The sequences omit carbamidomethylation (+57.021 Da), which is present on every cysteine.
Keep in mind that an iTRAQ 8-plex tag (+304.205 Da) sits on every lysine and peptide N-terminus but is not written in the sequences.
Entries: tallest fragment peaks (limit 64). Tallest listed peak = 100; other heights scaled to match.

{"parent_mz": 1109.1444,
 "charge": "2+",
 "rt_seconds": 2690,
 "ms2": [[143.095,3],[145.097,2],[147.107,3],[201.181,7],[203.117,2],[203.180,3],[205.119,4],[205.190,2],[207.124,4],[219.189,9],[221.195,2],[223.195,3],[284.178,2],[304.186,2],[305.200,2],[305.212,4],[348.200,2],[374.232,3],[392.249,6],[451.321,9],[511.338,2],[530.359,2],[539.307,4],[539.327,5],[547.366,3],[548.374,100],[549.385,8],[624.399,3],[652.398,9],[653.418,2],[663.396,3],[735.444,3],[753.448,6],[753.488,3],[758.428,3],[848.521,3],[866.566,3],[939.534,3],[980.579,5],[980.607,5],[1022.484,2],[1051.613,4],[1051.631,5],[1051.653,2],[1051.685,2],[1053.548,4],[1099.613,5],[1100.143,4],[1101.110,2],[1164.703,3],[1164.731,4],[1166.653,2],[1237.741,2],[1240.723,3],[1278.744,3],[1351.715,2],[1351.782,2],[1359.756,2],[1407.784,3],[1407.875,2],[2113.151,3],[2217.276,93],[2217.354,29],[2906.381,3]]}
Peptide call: SFLTLNALNEFDPK, probability 99%
Mods: only the fixed ones | Molecular formula: C88[13C]14H161N23[15N]2O29 | Matched intensity: 41% | Bonds covered: 13 of 13 | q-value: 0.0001 | Protein's organism: Arachis hypogaea | Measured neutral mass: 2216.274 Da
Ion assignments:
* 305.212 = intact tag
* 392.249 = b1
* 451.321 = y1
* 530.359 = y2-H2O
* 539.307 = b2
* 548.374 = y2
* 624.399 = a3
* 652.398 = b3
* 663.396 = y3
* 735.444 = b4-H2O
* 753.448 = b4
* 848.521 = b5-H2O
* 980.579 = b6
* 1051.613 = b7
* 1053.548 = y6
* 1164.703 = b8
* 1166.653 = y7
* 1278.744 = b9
* 1351.715 = y9
* 1407.784 = b10

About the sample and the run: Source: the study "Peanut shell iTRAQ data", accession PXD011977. Sampled organism(s): Arachis hypogaea. Sample conditions: run type: fraction series; material: shell; extract: high-pH reversed-phase peptide fraction; itraq channels: mixed treatment conditions. The peptides result from digestion with trypsin. The experiment used TripleTOF 5600 as its mass spectrometer.